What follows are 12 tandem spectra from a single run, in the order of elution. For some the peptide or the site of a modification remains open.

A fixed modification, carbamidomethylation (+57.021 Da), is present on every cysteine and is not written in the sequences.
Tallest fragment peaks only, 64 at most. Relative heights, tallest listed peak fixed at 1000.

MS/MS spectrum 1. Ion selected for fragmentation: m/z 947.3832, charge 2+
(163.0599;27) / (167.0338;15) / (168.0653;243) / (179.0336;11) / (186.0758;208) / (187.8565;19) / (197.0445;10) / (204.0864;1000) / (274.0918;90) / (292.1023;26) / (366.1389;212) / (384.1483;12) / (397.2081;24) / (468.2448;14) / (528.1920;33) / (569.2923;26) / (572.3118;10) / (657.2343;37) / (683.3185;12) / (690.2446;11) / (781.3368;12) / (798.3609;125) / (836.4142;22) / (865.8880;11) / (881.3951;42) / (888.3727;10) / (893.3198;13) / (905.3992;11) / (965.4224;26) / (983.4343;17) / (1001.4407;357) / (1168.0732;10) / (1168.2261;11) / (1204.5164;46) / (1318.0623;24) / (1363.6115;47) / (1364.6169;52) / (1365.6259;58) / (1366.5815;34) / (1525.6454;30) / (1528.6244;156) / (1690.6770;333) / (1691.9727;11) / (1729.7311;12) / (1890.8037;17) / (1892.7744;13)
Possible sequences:
- NDTASYK, glycosylated (about 1095 Da of glycan, composition uncertain) | 90%
What each peak is:
| m/z | ion |
|---|---|
| 168.0653 | oxonium HexNAc-2H2O |
| 186.0758 | oxonium HexNAc-H2O |
| 204.0864 | oxonium HexNAc |
| 366.1389 | oxonium HexHexNAc |
| 384.1483 | b4-H2O |
| 397.2081 | y3 |
| 468.2448 | y4 |
| 528.1920 | oxonium Hex2HexNAc |
| 569.2923 | y5 |
| 798.3609 | Y0 |
| 1001.4407 | Y1 |
| 1204.5164 | Y2 |
| 1366.5815 | Y3 |
| 1528.6244 | Y4 |
| 1690.6770 | Y5 |

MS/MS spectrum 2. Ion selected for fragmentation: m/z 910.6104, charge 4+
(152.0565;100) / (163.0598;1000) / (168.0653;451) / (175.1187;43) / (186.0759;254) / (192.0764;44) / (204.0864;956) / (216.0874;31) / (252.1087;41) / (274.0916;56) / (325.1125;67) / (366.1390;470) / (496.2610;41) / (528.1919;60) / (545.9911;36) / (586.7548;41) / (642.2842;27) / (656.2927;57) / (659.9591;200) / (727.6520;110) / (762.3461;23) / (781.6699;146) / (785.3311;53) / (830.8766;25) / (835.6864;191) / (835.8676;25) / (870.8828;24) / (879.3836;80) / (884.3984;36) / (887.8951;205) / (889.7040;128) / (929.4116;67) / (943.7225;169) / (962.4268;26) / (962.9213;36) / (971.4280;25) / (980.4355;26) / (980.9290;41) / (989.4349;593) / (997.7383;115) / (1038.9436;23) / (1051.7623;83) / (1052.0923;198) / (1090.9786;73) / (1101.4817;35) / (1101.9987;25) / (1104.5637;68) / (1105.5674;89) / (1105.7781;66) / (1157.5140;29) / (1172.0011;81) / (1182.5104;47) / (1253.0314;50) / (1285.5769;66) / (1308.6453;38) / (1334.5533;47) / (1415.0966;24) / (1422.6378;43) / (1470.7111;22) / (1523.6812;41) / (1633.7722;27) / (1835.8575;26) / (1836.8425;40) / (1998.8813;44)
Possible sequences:
- NHTHGACLVECPSHR with an N-glycan of about 1865 Da, composition not settled | 90%
What each peak is:
| m/z | ion |
|---|---|
| 168.0653 | oxonium HexNAc-2H2O |
| 175.1187 | y1 |
| 186.0759 | oxonium HexNAc-H2O |
| 204.0864 | oxonium HexNAc |
| 252.1087 | b2 |
| 366.1390 | oxonium HexHexNAc |
| 496.2610 | y4 |
| 528.1919 | oxonium Hex2HexNAc |
| 545.9911 | Y2^4 |
| 656.2927 | y5 |
| 659.9591 | Y1^3 |
| 727.6520 | Y2^3 |
| 762.3461 | y13^2 |
| 781.6699 | Y3^3 |
| 785.3311 | y6 |
| 830.8766 | y14^2 |
| 835.6864 | Y4^3 |
| 884.3984 | y7 |
| 887.8951 | Y0^2 |
| 889.7040 | Y5^3 |
| 989.4349 | Y1^2 |
| 1090.9786 | Y2^2 |
| 1101.4817 | b10-H2O |
| 1157.5140 | y9 |
| 1172.0011 | Y3^2 |
| 1253.0314 | Y4^2 |
| 1285.5769 | y11 |
| 1422.6378 | y12 |
| 1523.6812 | y13 |

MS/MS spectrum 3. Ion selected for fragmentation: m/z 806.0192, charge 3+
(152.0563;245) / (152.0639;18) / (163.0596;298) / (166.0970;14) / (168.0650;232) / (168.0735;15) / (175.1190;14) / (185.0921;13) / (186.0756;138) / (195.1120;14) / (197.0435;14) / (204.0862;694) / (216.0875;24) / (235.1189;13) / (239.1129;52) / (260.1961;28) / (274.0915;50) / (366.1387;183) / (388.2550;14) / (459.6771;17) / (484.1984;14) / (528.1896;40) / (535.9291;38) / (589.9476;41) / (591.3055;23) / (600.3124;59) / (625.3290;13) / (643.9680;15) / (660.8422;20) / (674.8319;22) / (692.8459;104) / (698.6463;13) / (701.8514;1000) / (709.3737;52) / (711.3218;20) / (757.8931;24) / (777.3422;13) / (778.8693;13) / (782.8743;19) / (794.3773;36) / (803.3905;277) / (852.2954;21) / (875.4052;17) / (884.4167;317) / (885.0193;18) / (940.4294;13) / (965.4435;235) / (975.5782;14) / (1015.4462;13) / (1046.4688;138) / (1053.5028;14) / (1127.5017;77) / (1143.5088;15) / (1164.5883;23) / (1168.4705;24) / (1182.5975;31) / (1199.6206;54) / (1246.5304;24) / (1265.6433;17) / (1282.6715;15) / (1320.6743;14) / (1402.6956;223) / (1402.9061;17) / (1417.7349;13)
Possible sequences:
- HTNMN(HexNAc2Hex5)LTQLK | 90%
Explained intensity: 73% | Backbone bonds with an ion: 6 of 9 | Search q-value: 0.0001 | Residues whose order the peaks leave open: H1-T2, N3-M4, N5-L6
What each peak is:
| m/z | ion |
|---|---|
| 168.0650 | oxonium HexNAc-2H2O |
| 168.0735 | b3-H2O^2 |
| 186.0756 | oxonium HexNAc-H2O |
| 204.0862 | oxonium HexNAc |
| 239.1129 | b2 |
| 260.1961 | y2 |
| 366.1387 | oxonium HexHexNAc |
| 388.2550 | y3 |
| 484.1984 | b4 |
| 528.1896 | oxonium Hex2HexNAc |
| 535.9291 | Y2^3 |
| 589.9476 | Y3^3 |
| 600.3124 | Y0^2 |
| 643.9680 | Y4^3 |
| 701.8514 | Y1^2 |
| 711.3218 | b6 |
| 803.3905 | Y2^2 |
| 884.4167 | Y3^2 |
| 940.4294 | b8 |
| 965.4435 | Y4^2 |
| 1046.4688 | Y5^2 |
| 1053.5028 | b9 |
| 1199.6206 | Y0 |
| 1402.6956 | Y1 |

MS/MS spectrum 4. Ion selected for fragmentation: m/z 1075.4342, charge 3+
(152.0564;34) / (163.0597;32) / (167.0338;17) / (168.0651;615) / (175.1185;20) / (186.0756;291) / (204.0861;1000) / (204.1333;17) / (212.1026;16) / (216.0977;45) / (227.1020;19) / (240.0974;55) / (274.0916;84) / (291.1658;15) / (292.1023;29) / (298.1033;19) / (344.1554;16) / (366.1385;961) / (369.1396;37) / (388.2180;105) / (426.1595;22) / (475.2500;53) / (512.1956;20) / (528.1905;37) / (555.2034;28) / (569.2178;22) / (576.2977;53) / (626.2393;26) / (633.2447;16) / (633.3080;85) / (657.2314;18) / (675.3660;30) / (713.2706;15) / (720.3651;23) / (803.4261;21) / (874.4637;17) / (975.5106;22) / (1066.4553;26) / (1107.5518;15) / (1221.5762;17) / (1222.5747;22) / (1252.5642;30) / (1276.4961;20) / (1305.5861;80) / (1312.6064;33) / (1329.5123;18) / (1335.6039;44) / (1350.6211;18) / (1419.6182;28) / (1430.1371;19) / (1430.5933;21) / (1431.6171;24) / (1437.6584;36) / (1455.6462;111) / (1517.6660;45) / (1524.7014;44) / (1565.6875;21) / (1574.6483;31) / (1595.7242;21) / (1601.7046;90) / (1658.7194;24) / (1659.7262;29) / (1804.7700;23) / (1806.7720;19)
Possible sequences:
- NFTAADWGQSR, glycosylated (about 1972 Da of glycan, composition uncertain) | 90%
What each peak is:
| m/z | ion |
|---|---|
| 168.0651 | oxonium HexNAc-2H2O |
| 175.1185 | y1 |
| 186.0756 | oxonium HexNAc-H2O |
| 204.0861 | oxonium HexNAc |
| 216.0977 | int(QS) |
| 366.1385 | oxonium HexHexNAc |
| 512.1956 | oxonium HexHexNAcFuc |
| 528.1905 | oxonium Hex2HexNAc |
| 633.3080 | y5 |
| 1252.5642 | Y0 |
| 1455.6462 | Y1 |
| 1601.7046 | Y1+Fuc |
| 1658.7194 | Y2 |
| 1659.7262 | Y2 iso1 |
| 1804.7700 | Y2+Fuc |

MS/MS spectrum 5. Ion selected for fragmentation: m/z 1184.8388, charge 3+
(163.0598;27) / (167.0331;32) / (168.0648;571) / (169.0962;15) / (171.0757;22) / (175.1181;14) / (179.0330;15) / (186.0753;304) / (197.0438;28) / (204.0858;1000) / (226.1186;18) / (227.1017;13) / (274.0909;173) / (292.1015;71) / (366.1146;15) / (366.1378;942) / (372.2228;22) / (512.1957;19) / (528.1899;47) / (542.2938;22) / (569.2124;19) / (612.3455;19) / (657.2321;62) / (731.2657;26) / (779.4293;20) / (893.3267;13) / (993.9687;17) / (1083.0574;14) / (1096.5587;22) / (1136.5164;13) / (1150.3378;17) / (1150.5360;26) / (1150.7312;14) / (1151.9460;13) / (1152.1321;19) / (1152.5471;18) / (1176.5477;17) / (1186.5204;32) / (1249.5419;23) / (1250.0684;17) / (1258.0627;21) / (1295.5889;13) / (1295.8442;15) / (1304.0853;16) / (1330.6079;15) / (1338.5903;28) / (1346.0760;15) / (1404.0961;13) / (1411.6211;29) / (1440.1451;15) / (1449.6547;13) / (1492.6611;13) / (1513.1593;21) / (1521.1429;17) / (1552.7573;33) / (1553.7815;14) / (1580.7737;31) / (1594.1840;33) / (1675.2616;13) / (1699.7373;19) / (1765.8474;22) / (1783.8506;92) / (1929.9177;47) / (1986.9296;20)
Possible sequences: no peptide assigned

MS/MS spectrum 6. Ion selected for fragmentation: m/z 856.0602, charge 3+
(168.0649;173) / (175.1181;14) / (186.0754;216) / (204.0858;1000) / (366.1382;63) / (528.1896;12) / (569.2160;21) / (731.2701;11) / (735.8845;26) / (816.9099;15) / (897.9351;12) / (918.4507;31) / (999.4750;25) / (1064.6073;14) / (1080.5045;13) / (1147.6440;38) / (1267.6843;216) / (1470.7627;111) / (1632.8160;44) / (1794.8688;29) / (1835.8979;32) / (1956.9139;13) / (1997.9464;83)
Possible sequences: unidentified

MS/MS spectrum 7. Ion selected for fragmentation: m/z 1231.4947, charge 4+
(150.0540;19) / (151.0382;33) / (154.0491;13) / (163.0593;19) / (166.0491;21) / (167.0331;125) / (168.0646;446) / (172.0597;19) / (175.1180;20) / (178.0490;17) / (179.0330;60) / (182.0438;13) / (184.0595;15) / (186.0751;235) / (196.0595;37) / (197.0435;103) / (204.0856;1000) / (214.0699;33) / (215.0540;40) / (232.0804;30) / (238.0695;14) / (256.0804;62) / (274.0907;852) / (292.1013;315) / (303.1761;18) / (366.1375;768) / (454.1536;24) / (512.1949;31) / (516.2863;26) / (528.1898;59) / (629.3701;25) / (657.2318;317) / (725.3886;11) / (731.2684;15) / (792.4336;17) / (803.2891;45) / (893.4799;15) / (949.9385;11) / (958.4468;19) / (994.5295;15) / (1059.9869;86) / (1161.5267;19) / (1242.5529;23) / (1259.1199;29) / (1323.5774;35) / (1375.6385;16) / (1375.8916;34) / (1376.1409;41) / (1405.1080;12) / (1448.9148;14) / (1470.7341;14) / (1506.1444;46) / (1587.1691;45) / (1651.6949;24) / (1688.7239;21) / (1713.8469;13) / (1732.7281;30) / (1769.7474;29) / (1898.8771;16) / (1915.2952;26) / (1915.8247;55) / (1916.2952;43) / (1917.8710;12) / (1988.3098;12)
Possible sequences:
- QDQCIYN(HexNAc5Hex6Fuc1NeuAc3)TTYLNVQR | 90%
Explained intensity: 77% | Backbone bonds with an ion: 7 of 14 | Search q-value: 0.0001 | Residues whose order the peaks leave open: Q1-N7, N12-V13
What each peak is:
| m/z | ion |
|---|---|
| 168.0646 | oxonium HexNAc-2H2O |
| 175.1180 | y1 |
| 186.0751 | oxonium HexNAc-H2O |
| 204.0856 | oxonium HexNAc |
| 274.0907 | oxonium NeuAc-H2O |
| 292.1013 | oxonium NeuAc |
| 303.1761 | y2 |
| 366.1375 | oxonium HexHexNAc |
| 512.1949 | oxonium HexHexNAcFuc |
| 516.2863 | y4 |
| 528.1898 | oxonium Hex2HexNAc |
| 629.3701 | y5 |
| 657.2318 | oxonium HexHexNAcNeuAc |
| 792.4336 | y6 |
| 893.4799 | y7 |
| 958.4468 | Y0^2 |
| 994.5295 | y8 |
| 1059.9869 | Y1^2 |
| 1161.5267 | Y2^2 |
| 1242.5529 | Y3^2 |
| 1323.5774 | Y4^2 |

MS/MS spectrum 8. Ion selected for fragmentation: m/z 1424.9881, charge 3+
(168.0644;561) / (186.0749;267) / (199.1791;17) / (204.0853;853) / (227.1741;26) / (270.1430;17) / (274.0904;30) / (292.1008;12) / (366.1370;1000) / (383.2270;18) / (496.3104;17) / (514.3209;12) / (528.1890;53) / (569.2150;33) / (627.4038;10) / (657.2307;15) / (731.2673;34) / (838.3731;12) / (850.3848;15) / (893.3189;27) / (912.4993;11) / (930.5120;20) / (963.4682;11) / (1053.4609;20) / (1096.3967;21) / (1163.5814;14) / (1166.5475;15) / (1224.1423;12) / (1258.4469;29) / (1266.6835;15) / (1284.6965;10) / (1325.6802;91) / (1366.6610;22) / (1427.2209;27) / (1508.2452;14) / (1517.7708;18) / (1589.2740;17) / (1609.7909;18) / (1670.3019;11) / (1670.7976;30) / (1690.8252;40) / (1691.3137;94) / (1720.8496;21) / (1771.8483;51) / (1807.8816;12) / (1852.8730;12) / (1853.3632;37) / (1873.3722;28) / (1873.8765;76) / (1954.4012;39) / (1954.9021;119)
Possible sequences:
- LLISSLSESPASVSILSQADNTSK with an N-glycan of about 1826 Da, composition not settled | 90%
What each peak is:
| m/z | ion |
|---|---|
| 168.0644 | oxonium HexNAc-2H2O |
| 186.0749 | oxonium HexNAc-H2O |
| 199.1791 | a2 |
| 204.0853 | oxonium HexNAc |
| 227.1741 | b2 |
| 366.1370 | oxonium HexHexNAc |
| 496.3104 | b5-H2O |
| 514.3209 | b5 |
| 528.1890 | oxonium Hex2HexNAc |
| 627.4038 | b6 |
| 850.3848 | y8 |
| 912.4993 | b9-H2O |
| 930.5120 | b9 |
| 963.4682 | y9 |
| 1163.5814 | y11 |
| 1224.1423 | Y0^2 |
| 1266.6835 | b13-H2O |
| 1284.6965 | b13 |
| 1325.6802 | Y1^2 |
| 1427.2209 | Y2^2 |
| 1508.2452 | Y3^2 |
| 1517.7708 | y15 |
| 1589.2740 | Y4^2 |
| 1670.3019 | Y5^2 |
| 1670.7976 | Y5^2 iso1 |

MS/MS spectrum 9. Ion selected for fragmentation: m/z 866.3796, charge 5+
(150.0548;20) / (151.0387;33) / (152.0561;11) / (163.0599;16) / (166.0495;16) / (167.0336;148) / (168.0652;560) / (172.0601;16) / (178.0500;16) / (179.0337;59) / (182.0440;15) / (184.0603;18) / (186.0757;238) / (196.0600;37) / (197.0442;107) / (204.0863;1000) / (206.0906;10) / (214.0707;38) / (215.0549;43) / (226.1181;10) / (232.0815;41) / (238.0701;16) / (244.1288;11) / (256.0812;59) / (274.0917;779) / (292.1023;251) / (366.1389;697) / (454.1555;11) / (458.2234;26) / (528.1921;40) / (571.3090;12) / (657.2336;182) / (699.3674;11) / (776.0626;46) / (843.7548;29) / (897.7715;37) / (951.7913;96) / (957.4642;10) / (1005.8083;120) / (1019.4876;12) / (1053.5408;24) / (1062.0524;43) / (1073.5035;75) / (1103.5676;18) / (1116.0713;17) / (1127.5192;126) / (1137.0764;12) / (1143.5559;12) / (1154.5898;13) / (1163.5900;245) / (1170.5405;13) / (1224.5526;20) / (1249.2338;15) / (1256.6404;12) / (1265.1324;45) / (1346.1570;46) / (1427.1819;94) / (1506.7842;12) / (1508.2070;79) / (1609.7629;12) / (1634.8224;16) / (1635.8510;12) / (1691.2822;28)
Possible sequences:
- VDKDLQSLEDILHQVEN(HexNAc4Hex5NeuAc2)K | 90%
Explained intensity: 81% | Backbone bonds with an ion: 7 of 17 | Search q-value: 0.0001 | Residues whose order the peaks leave open: V1-D4, S7-D10, L12-H13, V15-K18
What each peak is:
| m/z | ion |
|---|---|
| 168.0652 | oxonium HexNAc-2H2O |
| 186.0757 | oxonium HexNAc-H2O |
| 204.0863 | oxonium HexNAc |
| 244.1288 | y2-NH3 |
| 274.0917 | oxonium NeuAc-H2O |
| 292.1023 | oxonium NeuAc |
| 366.1389 | oxonium HexHexNAc |
| 458.2234 | b4 |
| 528.1921 | oxonium Hex2HexNAc |
| 571.3090 | b5 |
| 657.2336 | oxonium HexHexNAcNeuAc |
| 699.3674 | b6 |
| 776.0626 | Y1^3 |
| 843.7548 | Y2^3 |
| 897.7715 | Y3^3 |
| 951.7913 | Y4^3 |
| 1005.8083 | Y5^3 |
| 1062.0524 | Y0^2 |
| 1143.5559 | b10 |
| 1163.5900 | Y1^2 |
| 1256.6404 | b11 |
| 1265.1324 | Y2^2 |
| 1346.1570 | Y3^2 |
| 1427.1819 | Y4^2 |
| 1506.7842 | b13 |
| 1508.2070 | Y5^2 |
| 1634.8224 | b14 |

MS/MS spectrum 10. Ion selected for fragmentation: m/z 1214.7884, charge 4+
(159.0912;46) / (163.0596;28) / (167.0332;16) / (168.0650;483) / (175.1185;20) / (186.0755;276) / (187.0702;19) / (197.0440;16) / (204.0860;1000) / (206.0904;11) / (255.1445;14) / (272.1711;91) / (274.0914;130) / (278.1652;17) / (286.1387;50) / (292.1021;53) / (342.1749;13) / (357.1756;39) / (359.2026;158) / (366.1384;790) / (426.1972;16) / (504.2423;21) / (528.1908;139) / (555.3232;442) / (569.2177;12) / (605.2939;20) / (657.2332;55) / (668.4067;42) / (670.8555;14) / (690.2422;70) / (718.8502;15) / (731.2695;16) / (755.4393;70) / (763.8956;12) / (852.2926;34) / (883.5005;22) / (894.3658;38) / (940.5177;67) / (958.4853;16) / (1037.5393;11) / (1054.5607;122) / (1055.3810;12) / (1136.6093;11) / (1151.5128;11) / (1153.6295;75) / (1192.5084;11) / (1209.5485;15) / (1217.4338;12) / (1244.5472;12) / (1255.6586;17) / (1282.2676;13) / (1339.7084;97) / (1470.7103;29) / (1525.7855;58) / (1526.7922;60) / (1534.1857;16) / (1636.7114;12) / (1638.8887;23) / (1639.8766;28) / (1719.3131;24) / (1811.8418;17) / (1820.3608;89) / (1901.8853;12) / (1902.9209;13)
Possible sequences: no peptide assigned

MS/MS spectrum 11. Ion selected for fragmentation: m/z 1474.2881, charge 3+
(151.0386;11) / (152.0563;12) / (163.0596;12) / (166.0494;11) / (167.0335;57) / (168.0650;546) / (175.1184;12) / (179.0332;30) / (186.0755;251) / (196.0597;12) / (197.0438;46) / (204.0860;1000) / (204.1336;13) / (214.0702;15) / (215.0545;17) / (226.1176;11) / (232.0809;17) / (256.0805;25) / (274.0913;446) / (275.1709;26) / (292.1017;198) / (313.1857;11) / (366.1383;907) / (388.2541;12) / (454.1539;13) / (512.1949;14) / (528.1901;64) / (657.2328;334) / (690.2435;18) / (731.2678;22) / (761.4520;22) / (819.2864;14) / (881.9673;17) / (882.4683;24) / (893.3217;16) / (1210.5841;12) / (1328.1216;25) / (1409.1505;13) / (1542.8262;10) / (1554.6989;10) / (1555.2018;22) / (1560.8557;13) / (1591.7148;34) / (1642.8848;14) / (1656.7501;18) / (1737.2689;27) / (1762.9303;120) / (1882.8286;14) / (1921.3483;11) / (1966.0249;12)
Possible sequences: none found

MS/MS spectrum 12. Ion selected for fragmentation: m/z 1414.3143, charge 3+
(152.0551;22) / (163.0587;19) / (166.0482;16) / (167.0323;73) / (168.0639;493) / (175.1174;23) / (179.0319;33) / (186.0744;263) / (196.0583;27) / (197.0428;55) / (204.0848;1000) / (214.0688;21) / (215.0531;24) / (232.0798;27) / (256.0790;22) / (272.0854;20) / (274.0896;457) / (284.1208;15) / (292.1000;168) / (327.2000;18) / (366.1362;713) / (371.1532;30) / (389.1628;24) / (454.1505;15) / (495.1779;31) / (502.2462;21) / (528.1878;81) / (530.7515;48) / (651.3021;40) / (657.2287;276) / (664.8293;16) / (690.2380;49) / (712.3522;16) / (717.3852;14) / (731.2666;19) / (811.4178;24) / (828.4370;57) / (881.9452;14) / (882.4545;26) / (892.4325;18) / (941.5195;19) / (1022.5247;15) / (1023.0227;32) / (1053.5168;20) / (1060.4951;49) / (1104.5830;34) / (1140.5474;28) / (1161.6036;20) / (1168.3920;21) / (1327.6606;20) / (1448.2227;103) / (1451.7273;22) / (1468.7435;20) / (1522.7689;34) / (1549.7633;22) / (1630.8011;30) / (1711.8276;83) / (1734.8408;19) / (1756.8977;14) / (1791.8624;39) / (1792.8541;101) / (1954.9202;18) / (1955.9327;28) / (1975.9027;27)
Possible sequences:
- SDSVILNVLYGPDAPTISPLN(HexNAc3Hex4NeuAc1)TSYR | 90%
Explained intensity: 75% | Backbone bonds with an ion: 7 of 24 | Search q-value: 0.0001 | Residues whose order the peaks leave open: S1-V4, L6-V8, P12-Y24
What each peak is:
| m/z | ion |
|---|---|
| 168.0639 | oxonium HexNAc-2H2O |
| 175.1174 | y1 |
| 186.0744 | oxonium HexNAc-H2O |
| 204.0848 | oxonium HexNAc |
| 272.0854 | b3-H2O |
| 274.0896 | oxonium NeuAc-H2O |
| 284.1208 | int(PDA) |
| 292.1000 | oxonium NeuAc |
| 327.2000 | int(LNV) |
| 366.1362 | oxonium HexHexNAc |
| 371.1532 | b4-H2O |
| 389.1628 | b4 |
| 502.2462 | b5 |
| 528.1878 | oxonium Hex2HexNAc |
| 657.2287 | oxonium HexHexNAcNeuAc |
| 811.4178 | b8-NH3 |
| 828.4370 | b8 |
| 941.5195 | b9 |
| 1104.5830 | b10 |
| 1161.6036 | b11 |
| 1448.2227 | Y1^2 |
| 1549.7633 | Y2^2 |

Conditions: Tissue samples come in paired C and N pieces from nine donors (G2–G10), possibly cancer and adjacent normal tissue. Plasma and RB samples were processed in triplicate with additional pretreatment variants (SMSC, RPR). Proteolytic enzyme: trypsin. Method used for fragmentation: HCD.